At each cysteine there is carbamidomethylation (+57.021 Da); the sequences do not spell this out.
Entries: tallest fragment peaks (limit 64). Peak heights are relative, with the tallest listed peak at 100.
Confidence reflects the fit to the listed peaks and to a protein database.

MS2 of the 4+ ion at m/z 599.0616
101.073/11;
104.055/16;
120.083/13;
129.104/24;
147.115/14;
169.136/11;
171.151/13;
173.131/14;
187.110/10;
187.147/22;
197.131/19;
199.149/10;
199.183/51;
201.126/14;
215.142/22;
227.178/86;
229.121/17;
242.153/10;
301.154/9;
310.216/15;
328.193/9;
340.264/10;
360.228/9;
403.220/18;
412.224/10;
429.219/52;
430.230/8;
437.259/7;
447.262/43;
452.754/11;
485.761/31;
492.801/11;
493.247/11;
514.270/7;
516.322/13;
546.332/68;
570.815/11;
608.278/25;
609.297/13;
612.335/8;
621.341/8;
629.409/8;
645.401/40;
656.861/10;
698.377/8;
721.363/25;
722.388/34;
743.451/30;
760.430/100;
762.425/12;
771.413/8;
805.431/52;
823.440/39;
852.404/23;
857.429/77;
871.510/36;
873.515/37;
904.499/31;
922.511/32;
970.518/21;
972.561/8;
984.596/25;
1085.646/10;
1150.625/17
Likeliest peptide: KCN(deam)ELGKPVITATQMLDSMQK (fair, 80%)
Fragment matches: y1 = 147.115; y4 = 493.247; y5 = 608.278; y6 = 721.363; y7 = 852.404; b9^2 = 514.270; b10^2 = 570.815; b11^2 = 621.341; b12^2 = 656.861; b14^2 = 771.413; y1-18 = 129.104; b11-18^2 = 612.335; b13-18^2 = 698.377; imm(Q) = 101.073; imm(M) = 104.055

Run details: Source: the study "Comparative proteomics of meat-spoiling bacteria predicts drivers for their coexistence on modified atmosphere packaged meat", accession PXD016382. Sample conditions: material: bacterial cells; medium: meat simulation medium; time: exponential growth phase. Digestion enzyme: trypsin. The instrument was Q Exactive HF-X, and the fragmentation method was HCD.